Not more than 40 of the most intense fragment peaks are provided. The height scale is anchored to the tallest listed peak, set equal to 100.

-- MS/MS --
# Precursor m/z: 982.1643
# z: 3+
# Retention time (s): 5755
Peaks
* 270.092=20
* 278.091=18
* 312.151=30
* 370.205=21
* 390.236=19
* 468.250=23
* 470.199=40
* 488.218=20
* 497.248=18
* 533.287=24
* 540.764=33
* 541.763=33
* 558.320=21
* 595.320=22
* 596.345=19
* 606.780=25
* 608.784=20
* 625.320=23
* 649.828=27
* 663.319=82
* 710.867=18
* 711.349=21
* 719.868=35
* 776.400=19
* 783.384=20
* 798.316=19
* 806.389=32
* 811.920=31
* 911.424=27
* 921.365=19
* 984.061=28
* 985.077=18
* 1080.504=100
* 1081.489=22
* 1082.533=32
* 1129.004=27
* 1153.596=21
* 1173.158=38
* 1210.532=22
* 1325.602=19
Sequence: QAGLASPENSEQLIIALEPEAASIYC[+71.0371]R (prob. 0.60)
Neutral mass: 2943.471 Da
Ion assignments: 370.205 (b4), 540.764 (y9 2+), 625.320 (b7), 783.384 (y6), 1080.504 (y9), 1325.602 (b13)

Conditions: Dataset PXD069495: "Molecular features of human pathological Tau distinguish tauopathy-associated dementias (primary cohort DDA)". The sample was sourced from Homo sapiens. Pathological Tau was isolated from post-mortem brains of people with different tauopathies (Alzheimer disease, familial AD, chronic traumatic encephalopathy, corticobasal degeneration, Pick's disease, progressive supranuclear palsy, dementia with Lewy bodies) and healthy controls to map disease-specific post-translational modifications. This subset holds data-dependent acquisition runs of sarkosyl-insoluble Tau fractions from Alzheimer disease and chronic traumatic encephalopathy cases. Experimental condition: material: cerebral cortex; clinical group: chronic traumatic encephalopathy; extract: sarkosyl-insoluble fraction. The enzyme used for digestion was trypsin. Instrument of acquisition: timsTOF Pro.